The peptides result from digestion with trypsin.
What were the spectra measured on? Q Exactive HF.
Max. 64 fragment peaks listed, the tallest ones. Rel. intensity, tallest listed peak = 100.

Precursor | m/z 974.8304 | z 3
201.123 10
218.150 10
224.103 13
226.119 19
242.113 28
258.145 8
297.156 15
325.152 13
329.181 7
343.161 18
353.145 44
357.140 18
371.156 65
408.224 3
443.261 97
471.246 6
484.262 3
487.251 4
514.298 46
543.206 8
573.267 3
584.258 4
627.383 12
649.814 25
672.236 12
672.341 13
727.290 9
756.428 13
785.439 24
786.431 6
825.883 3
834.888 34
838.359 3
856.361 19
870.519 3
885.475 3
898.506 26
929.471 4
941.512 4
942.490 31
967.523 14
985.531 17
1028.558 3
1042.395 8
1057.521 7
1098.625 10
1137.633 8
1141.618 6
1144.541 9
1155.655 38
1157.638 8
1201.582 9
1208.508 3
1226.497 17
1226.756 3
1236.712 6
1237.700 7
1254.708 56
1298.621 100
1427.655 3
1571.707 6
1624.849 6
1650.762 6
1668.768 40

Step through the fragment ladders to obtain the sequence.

The precursor at m/z 974.8304 with charge 3+ has a neutral mass of 2921.469 Da.

y series from the C-terminal end, starting value H2O + H+ (19.018):
y2 218.150: +199.132 = a gap that could be A + K
y4 443.261: +225.111 = a gap that could be P + Q
y5 514.298: +71.037 = A
y6 627.383: +113.085 = L/I
y7 756.428: +129.045 = E
y8 885.475: +129.047 = E
y9 942.490: +57.015 = G
y10 1057.521: +115.031 = D
y11 1144.541: +87.020 = S
y12 1201.582: +57.041 = G
y13 1298.621: +97.039 = P
y14 1427.655: +129.034 = E
y16 1571.707: +144.052 = a gap that could be G + S
y17 1668.768: +97.061 = P
Delta (MH+ - last y): 1253.71 = an unresolved gap

b series, read from the N-terminus, starting from a proton (1.007):
b(n) 573.267: +572.260 = an unresolved gap
b(n) 672.341: +99.074 = V
b(n) 898.506: +226.165 = a mass that would fit L/I + L/I
b(n) 985.531: +87.025 = S
b(n) 1098.625: +113.094 = L/I
b(n) 1155.655: +57.030 = G
b(n) 1254.708: +99.053 = V
b(n) 1624.849: +370.141 = an unresolved gap

From these steps alone: [572.260]V[226.165]SLGVP[144.052]EPGSDGEELA[225.111][199.132]. L stands for leucine or isoleucine, which have the same mass.

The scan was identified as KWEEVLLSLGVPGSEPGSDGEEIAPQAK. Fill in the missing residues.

Gap 572.260 -> KWEE (572.259)
Gap 226.165 -> LL (226.168)
Gap 144.052 -> GS (144.053)
Gap 225.111 -> PQ (225.111)
Gap 199.132 -> AK (199.132)
Calculated mass 2921.466 Da; observed 2921.469 Da.

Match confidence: 99%
Peak labels:
218.150  y2
443.261  y4
514.298  y5
627.383  y6
756.428  y7
885.475  y8
942.490  y9
1057.521  y10
1144.541  y11
1201.582  y12
1298.621  y13
649.814  y13++
1427.655  y14
1571.707  y16
1668.768  y17
834.888  y17++
573.267  b4
672.341  b5
898.506  b7
985.531  b8
1098.625  b9
1155.655  b10
1254.708  b11
1624.849  b15
201.123  y2-NH3
329.181  y3-NH3
1650.762  y17-H2O
825.883  y17-H2O++
967.523  b8-H2O
484.262  b8-H2O++
1137.633  b10-H2O
1236.712  b11-H2O
1237.700  b11-NH3
224.103  internal-PGS-H2O
226.119  internal-PQ
242.113  internal-PGS
258.145  internal-SLG
297.156  internal-APQ
357.140  internal-PGSD
371.156  internal-PGSE
471.246  internal-EEVL
543.206  internal-PGSDGE